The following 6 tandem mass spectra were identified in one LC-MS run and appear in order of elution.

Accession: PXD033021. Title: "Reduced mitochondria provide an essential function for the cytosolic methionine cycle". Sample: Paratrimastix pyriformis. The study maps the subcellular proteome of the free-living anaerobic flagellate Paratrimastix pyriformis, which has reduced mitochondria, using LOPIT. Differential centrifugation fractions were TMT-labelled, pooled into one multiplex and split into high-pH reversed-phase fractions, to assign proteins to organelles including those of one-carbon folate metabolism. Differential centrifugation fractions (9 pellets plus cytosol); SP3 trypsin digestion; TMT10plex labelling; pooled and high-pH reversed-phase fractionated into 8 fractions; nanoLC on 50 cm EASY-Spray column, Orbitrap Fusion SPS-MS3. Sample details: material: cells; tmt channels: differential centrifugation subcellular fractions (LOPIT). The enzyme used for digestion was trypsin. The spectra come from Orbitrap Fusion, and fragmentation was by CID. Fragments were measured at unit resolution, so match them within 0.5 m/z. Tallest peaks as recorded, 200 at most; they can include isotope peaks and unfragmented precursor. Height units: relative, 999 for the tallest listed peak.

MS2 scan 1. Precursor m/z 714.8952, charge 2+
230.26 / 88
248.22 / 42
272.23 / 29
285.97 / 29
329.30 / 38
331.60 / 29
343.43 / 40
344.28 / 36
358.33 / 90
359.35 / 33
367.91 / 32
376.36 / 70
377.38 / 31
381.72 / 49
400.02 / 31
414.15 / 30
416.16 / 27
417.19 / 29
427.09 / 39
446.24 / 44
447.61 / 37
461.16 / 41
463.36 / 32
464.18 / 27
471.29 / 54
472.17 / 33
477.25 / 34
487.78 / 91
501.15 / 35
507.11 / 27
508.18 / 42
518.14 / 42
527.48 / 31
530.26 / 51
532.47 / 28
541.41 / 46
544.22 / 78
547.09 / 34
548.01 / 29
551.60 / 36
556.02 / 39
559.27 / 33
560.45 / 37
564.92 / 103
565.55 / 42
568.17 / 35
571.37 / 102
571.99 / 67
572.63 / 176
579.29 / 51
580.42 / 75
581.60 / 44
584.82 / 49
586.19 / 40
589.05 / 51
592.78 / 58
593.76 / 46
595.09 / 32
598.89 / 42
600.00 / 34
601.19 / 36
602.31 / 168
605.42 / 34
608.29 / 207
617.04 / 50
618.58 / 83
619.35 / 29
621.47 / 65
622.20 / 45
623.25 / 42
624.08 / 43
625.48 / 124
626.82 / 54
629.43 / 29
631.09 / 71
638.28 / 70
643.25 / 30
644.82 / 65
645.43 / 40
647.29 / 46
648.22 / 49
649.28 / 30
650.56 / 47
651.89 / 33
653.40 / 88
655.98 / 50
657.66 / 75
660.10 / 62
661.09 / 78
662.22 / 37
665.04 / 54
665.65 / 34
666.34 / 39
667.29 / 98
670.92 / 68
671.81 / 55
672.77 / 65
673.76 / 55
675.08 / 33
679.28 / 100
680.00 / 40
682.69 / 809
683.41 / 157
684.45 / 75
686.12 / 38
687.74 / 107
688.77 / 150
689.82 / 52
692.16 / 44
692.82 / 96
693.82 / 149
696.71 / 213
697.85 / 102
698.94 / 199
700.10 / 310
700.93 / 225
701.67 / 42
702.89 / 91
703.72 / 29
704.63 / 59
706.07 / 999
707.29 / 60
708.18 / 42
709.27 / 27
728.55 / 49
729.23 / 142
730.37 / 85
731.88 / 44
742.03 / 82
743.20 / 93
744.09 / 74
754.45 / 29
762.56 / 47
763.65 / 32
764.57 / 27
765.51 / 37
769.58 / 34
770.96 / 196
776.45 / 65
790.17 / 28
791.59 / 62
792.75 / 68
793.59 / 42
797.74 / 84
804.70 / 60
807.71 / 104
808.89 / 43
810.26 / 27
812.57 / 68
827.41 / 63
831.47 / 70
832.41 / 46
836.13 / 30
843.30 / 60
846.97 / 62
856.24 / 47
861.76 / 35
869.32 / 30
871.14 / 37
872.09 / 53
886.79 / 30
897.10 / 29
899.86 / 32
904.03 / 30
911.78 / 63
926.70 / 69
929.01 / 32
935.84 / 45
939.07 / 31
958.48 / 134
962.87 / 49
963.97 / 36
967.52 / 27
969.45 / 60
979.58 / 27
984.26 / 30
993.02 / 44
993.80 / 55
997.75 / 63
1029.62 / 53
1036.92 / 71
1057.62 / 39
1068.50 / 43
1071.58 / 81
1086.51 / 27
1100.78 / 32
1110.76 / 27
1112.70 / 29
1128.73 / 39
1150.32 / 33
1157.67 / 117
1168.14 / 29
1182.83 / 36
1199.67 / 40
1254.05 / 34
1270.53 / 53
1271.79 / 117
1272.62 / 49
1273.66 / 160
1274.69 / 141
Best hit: [TMT6plex]-QLMQLGEQPR
Estimated confidence: very strong
Source protein: RNA helicase (PAPYR_9742, A0ABQ8U7N6) | Taxon: Paratrimastix pyriformis
Ion assignments:
| m/z | ion |
|---|---|
| 706.07 | prec-H2O 2+ |
| 602.31 | b3 |
| 958.48 | y8 |
| 1157.67 | b8 |
| 358.33 | b1 |
| 1071.58 | y9 |
| 827.41 | y7 |
| 471.29 | b2 |
| 1029.62 | b7 |
| 272.23 | y2 |

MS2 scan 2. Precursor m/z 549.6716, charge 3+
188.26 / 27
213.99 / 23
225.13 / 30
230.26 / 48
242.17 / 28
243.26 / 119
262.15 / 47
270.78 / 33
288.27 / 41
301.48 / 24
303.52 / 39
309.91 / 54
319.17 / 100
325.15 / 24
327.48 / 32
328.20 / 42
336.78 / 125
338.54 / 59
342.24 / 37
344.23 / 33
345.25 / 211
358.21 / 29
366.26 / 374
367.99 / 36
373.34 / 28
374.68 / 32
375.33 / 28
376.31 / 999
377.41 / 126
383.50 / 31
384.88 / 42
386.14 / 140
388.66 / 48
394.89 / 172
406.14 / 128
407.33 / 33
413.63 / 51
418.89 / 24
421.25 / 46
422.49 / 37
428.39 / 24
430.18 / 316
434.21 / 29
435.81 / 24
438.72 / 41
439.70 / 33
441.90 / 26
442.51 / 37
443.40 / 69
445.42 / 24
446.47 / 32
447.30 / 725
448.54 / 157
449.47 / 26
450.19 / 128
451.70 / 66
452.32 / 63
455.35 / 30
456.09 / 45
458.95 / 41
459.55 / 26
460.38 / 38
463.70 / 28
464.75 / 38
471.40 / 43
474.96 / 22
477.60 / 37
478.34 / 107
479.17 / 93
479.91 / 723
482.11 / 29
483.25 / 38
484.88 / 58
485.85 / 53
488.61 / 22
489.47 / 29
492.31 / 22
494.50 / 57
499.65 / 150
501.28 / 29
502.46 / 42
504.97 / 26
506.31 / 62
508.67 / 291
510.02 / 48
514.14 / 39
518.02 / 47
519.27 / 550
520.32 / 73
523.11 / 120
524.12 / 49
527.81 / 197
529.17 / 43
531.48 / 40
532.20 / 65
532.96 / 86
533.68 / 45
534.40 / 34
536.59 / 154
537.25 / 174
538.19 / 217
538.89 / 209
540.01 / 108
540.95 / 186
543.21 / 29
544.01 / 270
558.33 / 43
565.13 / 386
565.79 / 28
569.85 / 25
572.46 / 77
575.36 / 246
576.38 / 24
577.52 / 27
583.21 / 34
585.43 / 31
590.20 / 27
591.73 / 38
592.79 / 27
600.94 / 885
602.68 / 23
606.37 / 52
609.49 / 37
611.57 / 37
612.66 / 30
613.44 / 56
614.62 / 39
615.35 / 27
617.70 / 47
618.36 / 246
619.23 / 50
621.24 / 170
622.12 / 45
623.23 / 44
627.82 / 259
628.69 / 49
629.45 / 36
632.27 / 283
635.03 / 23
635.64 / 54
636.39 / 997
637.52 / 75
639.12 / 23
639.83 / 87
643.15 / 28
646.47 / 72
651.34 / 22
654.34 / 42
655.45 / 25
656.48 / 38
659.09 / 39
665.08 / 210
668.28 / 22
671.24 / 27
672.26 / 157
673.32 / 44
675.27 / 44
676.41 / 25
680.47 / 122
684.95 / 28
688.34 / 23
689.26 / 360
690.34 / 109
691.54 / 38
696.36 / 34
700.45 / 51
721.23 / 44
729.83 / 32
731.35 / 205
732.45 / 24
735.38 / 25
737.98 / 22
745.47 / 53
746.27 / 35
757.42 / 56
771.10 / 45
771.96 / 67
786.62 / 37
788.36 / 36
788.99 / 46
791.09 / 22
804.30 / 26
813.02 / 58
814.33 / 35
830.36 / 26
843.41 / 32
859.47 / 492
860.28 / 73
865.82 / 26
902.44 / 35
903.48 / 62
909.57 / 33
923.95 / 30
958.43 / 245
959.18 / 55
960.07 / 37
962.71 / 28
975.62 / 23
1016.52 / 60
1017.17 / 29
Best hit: [TMT6plex]-QLFLQVNQAK[TMT6plex]
Estimated confidence: very strong
Source protein: EF hand protein (PAPYR_4565, A0ABQ8UJW3) | Taxon: Paratrimastix pyriformis
Ion assignments:
| m/z | ion |
|---|---|
| 376.31 | y1 |
| 636.39 | b9 2+ |
| 600.94 | b8 2+ |
| 447.30 | y2 |
| 479.91 | b6 2+ |
| 859.47 | b5 |
| 366.26 | b4 2+ |
| 689.26 | y4 |
| 430.18 | b5 2+ |
| 618.36 | b3 |
| 575.36 | y3 |
| 958.43 | b6 |
| 345.25 | y4 2+ |
| 731.35 | b4 |
| 527.81 | b7-H2O 2+ |
| 537.25 | b7 2+ |
| 394.89 | y5 2+ |
| 377.41 | y1 13C |
| 690.34 | y4 13C |
| 860.28 | b5 13C |
| 619.23 | b3 13C |
| 576.38 | y3 13C |
| 732.45 | b4 13C |

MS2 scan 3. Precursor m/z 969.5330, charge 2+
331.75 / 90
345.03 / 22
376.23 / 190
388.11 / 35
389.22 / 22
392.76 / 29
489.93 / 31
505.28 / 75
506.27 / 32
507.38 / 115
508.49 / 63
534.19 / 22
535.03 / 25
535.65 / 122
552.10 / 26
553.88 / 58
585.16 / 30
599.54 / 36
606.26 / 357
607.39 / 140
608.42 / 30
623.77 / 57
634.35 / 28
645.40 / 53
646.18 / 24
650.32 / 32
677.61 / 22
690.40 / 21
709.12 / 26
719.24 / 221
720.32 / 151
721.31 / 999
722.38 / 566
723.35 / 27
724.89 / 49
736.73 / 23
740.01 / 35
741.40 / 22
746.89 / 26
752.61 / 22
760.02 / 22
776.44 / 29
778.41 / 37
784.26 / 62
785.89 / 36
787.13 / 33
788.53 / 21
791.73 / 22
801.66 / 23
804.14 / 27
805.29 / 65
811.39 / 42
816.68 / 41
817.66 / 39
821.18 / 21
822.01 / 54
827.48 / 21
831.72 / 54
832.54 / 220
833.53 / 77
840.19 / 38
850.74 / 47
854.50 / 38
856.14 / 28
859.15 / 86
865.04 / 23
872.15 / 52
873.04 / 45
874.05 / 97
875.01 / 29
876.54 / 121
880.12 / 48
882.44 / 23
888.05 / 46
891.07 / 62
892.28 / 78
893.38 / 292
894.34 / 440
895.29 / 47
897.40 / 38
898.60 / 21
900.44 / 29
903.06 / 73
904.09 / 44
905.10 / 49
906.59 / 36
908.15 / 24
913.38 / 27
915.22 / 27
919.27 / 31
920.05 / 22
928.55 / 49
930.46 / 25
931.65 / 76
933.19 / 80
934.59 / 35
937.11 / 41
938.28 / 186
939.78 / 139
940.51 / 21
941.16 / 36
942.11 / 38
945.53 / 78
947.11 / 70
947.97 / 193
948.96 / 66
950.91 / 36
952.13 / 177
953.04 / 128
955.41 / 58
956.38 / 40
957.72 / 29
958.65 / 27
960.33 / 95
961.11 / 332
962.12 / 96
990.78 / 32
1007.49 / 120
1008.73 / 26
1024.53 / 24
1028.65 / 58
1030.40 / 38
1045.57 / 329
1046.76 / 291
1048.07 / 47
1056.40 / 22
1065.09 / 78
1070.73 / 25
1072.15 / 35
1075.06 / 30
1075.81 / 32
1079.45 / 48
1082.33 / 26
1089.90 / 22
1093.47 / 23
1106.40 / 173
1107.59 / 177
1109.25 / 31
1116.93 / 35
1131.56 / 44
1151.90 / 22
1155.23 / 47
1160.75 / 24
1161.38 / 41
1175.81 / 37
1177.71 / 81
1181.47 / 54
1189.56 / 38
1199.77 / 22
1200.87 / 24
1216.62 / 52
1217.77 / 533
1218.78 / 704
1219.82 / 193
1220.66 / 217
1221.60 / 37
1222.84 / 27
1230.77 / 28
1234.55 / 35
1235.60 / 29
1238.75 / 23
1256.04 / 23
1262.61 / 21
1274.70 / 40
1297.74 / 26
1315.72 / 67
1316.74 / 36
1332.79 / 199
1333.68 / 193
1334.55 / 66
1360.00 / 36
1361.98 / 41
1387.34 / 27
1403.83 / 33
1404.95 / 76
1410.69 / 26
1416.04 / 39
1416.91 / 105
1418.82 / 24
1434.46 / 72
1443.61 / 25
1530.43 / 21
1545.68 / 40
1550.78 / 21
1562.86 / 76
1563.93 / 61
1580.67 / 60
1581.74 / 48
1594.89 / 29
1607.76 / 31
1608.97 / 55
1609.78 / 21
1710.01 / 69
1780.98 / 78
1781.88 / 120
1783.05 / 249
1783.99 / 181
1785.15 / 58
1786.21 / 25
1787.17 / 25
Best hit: [TMT6plex]-TGFADGDNVLLTEK[TMT6plex]
Estimated confidence: very strong
Source protein: RNA ligase domain-containing protein (PAPYR_4032, A0ABQ8UL70) | Taxon: Paratrimastix pyriformis
Ion assignments:
| m/z | ion |
|---|---|
| 721.31 | b5 |
| 722.38 | b5 13C |
| 1217.77 | y9 |
| 606.26 | y3 or b4 |
| 1045.57 | y7 |
| 893.38 | b7 |
| 719.24 | y4 |
| 832.54 | y5 |
| 1332.79 | y10 or b11 |
| 376.23 | y1 |
| 1106.40 | b9 |
| 1007.49 | b8 |
| 507.38 | a3 |
| 960.33 | prec-H2O 2+ |
| 833.53 | y5 13C |
| 931.65 | y6 |
| 1562.86 | b13 |
| 505.28 | y2 |
| 1563.93 | b13 13C |
| 1545.68 | b13-NH3 |
| 778.41 | b6 |
| 388.11 | b2 |
| 506.27 | y2 13C |
| 1607.76 | y13 |
| 1550.78 | y12 |

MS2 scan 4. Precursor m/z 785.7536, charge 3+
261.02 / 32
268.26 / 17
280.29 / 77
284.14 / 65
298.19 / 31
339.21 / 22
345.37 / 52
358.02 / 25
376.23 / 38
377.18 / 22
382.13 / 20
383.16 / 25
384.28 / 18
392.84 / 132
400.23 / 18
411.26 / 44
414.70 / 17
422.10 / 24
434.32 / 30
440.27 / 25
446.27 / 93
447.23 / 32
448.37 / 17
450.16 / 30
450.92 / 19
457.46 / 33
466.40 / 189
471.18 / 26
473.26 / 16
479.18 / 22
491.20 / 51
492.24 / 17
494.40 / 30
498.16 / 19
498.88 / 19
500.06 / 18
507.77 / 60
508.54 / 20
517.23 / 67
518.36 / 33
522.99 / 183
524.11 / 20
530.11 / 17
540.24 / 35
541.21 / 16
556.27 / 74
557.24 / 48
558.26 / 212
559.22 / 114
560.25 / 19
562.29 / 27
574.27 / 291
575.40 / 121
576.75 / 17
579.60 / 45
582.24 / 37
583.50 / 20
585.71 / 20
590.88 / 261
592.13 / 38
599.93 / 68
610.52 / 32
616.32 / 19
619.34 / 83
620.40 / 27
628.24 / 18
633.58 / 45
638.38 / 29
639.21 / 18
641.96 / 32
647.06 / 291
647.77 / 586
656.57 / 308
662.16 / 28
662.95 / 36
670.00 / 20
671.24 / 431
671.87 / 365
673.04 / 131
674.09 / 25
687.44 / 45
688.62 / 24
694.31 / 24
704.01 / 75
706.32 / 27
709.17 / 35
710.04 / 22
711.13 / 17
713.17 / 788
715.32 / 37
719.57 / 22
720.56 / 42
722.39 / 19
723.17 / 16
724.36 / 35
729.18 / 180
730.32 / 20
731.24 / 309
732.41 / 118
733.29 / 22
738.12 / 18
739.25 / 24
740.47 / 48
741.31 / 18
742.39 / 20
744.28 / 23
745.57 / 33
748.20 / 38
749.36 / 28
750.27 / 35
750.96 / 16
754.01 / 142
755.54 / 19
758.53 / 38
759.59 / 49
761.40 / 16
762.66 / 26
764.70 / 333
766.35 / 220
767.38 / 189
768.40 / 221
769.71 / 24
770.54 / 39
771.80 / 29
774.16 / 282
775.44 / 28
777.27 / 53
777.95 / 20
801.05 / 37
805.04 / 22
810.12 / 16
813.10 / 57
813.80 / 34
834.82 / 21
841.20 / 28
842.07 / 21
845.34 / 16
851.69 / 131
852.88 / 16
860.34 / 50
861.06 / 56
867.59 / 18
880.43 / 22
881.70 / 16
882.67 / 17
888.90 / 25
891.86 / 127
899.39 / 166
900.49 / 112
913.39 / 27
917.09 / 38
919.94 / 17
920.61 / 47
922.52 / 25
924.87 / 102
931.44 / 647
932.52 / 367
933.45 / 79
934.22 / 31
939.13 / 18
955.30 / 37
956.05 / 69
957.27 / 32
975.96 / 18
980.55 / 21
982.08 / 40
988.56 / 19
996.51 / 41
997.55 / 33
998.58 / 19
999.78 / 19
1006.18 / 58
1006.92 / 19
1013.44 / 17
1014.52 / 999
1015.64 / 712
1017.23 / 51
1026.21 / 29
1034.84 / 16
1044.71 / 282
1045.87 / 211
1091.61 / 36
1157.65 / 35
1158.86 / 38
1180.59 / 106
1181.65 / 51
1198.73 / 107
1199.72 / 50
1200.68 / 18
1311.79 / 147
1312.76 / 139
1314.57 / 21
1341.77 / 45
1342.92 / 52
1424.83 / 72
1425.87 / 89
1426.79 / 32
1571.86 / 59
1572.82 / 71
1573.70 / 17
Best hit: [TMT6plex]-LGDTDPADPSLIM[Oxidation]PIGATGLR
Estimated confidence: very strong
Source protein: Narbonolide/10-deoxymethynolide synthase PikA1 (PAPYR_8948, A0ABQ8U9J5) | Taxon: Paratrimastix pyriformis
Ion assignments:
| m/z | ion |
|---|---|
| 1014.52 | b8 |
| 713.17 | b12 2+ |
| 1015.64 | b8 13C |
| 931.44 | y9 |
| 671.24 | y13 2+ |
| 932.52 | y9 13C |
| 764.70 | y15 2+ |
| 731.24 | b5 |
| 656.57 | b11 2+ |
| 574.27 | y6 |
| 1044.71 | y10 |
| 590.88 | b10-H2O 2+ |
| 766.35 | y8-H2O |
| 1045.87 | y10 13C |
| 466.40 | y9 2+ |
| 522.99 | y10 2+ |
| 729.18 | y14 2+ |
| 899.39 | b7 |
| 1311.79 | b11 |
| 1312.76 | b11 13C |
| 392.84 | y8 2+ |
| 891.86 | b15 2+ |
| 575.40 | y6 13C |
| 732.41 | b5 13C |
| 900.49 | b7 13C |
| 1198.73 | b10 |
| 1180.59 | b10-H2O |
| 446.27 | y4 |
| 1424.83 | b12 |
| 1572.82 | b13 13C |
| 517.23 | y5 |
| 1571.86 | b13 |
| 1181.65 | b10-H2O 13C |
| 1199.72 | b10 13C |
| 687.44 | y7 |
| 1341.77 | y13 |
| 1157.65 | y11 |
| 447.23 | y4 13C |
| 688.62 | y7 13C |

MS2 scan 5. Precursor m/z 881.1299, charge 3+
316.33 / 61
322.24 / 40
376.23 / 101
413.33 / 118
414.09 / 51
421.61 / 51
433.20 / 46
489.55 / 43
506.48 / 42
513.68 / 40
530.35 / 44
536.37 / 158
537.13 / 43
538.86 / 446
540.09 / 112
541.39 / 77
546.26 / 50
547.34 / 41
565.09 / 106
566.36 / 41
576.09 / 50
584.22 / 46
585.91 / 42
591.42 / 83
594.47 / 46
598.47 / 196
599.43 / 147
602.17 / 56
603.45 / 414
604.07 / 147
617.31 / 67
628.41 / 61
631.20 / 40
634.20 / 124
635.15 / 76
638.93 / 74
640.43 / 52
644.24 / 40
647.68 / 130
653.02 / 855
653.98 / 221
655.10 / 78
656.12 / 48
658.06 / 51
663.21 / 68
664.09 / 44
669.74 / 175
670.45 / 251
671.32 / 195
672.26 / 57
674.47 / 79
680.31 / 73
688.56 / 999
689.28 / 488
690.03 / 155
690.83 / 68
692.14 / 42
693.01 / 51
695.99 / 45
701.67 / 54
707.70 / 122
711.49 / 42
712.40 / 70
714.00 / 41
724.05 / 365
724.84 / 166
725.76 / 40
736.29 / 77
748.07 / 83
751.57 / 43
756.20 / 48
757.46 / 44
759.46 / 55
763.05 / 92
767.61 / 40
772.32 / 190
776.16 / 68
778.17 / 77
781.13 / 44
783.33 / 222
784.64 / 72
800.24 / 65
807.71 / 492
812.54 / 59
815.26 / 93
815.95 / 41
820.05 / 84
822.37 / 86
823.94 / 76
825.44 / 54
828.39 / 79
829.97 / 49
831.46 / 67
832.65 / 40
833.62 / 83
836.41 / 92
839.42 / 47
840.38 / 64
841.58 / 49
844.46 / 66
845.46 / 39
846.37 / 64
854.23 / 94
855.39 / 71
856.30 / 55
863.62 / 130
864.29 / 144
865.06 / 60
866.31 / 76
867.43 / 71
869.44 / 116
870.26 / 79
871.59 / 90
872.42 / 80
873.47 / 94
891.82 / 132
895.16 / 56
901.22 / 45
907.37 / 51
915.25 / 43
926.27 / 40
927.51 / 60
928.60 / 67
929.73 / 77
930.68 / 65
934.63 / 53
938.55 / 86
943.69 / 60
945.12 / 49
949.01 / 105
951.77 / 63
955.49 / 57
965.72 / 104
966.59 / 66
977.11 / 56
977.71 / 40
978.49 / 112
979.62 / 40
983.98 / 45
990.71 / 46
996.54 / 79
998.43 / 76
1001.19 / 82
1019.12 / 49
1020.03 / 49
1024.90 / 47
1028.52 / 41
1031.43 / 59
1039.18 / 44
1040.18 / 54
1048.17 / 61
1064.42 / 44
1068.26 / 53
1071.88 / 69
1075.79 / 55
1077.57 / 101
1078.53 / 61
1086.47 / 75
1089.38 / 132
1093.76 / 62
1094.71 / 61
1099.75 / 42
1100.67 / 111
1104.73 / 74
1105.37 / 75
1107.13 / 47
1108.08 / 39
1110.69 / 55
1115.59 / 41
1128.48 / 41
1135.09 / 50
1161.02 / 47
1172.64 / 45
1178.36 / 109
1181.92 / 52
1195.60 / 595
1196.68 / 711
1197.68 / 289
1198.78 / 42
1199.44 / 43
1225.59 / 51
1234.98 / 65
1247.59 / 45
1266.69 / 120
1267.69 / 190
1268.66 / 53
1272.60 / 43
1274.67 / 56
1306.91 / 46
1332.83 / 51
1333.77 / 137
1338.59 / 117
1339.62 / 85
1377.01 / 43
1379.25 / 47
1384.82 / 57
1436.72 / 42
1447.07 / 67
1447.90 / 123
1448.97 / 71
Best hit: [TMT6plex]-TPELPPLVEVAAPDEAAFNEFR
Estimated confidence: strong
Source protein: Cytosolic iron-sulfur protein assembly protein CIAO1 homolog (PAPYR_1294, A0ABQ8USK4) | Taxon: Paratrimastix pyriformis
Ion assignments:
| m/z | ion |
|---|---|
| 688.56 | b11 2+ |
| 653.02 | b10 2+ |
| 1195.60 | y10 |
| 538.86 | b8 2+ |
| 603.45 | b9 2+ |
| 724.05 | b12 2+ |
| 670.45 | b4 |
| 783.33 | y6 or y14 2+ |
| 598.47 | y10 2+ |
| 772.32 | b13 2+ |
| 669.74 | y12 2+ |
| 634.20 | y11 2+ |
| 1266.69 | y11 |
| 565.09 | y4 |
| 965.72 | b17 2+ |
| 854.23 | y7 |
| 836.41 | y7-H2O or a6 |
| 712.40 | y5 |
| 1436.72 | y13 |
| 322.24 | y2 |

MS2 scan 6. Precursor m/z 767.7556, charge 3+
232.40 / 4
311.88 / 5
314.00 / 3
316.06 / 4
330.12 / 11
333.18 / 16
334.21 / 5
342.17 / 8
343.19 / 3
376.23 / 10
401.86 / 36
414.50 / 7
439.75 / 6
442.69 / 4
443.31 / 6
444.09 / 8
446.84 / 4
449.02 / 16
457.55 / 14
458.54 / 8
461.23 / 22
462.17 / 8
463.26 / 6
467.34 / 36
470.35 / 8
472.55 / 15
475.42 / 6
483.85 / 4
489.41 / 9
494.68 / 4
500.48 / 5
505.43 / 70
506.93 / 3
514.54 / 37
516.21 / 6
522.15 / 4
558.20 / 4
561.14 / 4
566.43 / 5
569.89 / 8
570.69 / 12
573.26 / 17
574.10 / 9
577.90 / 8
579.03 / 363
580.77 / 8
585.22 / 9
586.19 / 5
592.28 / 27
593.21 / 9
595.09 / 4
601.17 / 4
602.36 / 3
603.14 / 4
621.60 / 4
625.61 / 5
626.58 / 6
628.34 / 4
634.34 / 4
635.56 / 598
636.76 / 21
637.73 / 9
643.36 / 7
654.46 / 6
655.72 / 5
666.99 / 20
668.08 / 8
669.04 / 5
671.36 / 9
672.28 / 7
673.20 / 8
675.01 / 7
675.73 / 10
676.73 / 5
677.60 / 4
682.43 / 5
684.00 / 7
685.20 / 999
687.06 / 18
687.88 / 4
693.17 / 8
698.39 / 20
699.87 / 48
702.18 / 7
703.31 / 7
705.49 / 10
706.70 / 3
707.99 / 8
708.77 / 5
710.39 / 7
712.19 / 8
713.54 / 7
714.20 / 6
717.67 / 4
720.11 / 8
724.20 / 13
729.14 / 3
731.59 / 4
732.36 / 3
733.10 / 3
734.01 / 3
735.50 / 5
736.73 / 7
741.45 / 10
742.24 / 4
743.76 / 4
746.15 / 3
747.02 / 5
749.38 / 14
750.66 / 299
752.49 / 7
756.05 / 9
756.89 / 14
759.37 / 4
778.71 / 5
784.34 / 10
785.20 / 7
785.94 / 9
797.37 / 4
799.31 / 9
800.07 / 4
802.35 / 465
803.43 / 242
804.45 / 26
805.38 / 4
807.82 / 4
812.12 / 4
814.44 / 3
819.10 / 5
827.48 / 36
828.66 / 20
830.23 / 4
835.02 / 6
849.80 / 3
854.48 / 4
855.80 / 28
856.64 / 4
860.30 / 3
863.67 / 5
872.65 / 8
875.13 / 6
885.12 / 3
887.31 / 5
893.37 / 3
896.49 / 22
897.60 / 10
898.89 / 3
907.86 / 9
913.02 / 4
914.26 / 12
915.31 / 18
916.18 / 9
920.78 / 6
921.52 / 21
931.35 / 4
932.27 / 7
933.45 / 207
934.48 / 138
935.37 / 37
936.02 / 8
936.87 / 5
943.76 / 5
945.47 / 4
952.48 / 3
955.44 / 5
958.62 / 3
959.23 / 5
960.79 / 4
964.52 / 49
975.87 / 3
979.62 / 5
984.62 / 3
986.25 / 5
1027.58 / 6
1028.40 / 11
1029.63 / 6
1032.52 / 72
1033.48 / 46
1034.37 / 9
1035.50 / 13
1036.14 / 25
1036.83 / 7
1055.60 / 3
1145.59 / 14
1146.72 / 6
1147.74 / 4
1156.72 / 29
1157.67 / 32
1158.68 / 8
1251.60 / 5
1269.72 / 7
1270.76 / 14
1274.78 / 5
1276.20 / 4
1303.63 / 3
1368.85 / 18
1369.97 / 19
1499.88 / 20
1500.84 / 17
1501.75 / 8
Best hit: [TMT6plex]-LNQLESLELVMPIMQTGR
Estimated confidence: very strong
Source protein: Clathrin heavy chain (PAPYR_10260, A0ABQ8U846) | Taxon: Paratrimastix pyriformis
Ion assignments:
| m/z | ion |
|---|---|
| 685.20 | b10 2+ |
| 635.56 | b9 2+ |
| 802.35 | y7 or y14 2+ |
| 579.03 | b8 2+ |
| 750.66 | b11 2+ |
| 933.45 | y8 |
| 934.48 | y8 13C |
| 1032.52 | y9 |
| 1033.48 | y9 13C |
| 467.34 | y8 2+ |
| 401.86 | y7 2+ |
| 827.48 | b5 |
| 1156.72 | b8 |
| 592.28 | y5 |
| 461.23 | y4 |
| 896.49 | b6-H2O |
| 828.66 | b5 13C |
| 698.39 | b4 |
| 897.60 | b6-H2O 13C |
| 593.21 | y5 13C |
| 462.17 | y4 13C |